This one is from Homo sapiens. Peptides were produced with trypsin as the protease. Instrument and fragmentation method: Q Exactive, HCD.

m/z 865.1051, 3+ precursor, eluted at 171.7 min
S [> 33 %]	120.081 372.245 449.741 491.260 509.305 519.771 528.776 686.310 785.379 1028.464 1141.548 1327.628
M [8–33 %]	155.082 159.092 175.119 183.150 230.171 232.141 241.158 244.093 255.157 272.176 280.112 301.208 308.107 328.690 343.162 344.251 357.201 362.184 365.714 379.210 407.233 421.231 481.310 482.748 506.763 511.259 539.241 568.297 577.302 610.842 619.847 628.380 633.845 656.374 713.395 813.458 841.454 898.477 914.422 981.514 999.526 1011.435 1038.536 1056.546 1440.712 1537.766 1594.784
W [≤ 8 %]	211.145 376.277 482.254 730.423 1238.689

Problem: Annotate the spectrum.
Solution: 175.119: y1 +R | 232.141: y2 +G | 379.210: y3 +F | 539.241: y4 +C(cam) | 686.310: y5 +F | 785.379: y6 +V | 914.422: y7 +E | 1028.464: y8 +N | 1141.548: y9 +L | 1327.628: y10 +W | 1440.712: y11 +I | 1537.766: y12 +P | 1594.784: y13 +G | 301.208: b1 +(tmt)-A | 372.245: b2 +A | 509.305: b3 +H | 255.157: b3²⁺ | 656.374: b4 +F | 328.690: b4²⁺ | 713.395: b5 +G | 357.201: b5²⁺ | 841.454: b6 +Q | 421.231: b6²⁺ | 898.477: b7 +G | 449.741: b7²⁺ | 999.526: b8 +T | 1056.546: b9 +G | 528.776: b9²⁺ | 577.302: b10²⁺ +P | 633.845: b11²⁺ +I | 362.184: y3-NH3 | 1011.435: y8-NH3 | 981.514: b8-H2O | 491.260: b8-H2O²⁺ | 1038.536: b9-H2O | 519.771: b9-H2O²⁺ | 568.297: b10-H2O²⁺ | 344.251: a2 | 481.310: a3 | 628.380: a4 | 813.458: a6 | 155.082: GP internal | 183.150: PI-CO internal | 211.145: PI internal | 244.093: NE internal | 280.112: FC(cam)-CO internal | 308.107: FC(cam) internal | 343.162: NEV internal | 120.081: F immonium | 159.092: W immonium | 230.171: whole tag

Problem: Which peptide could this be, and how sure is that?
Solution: {"(tmt)-AAHFGQGTGPIWLNEVFC(cam)FGR": "firm"}

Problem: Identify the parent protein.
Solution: Macrophage scavenger receptor types I and II (MSR1, P21757), residues 402 to 422.

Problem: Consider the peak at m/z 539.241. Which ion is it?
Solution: m/z 539.241, ion y4, the last 4 residues (CFGR), charge 1+.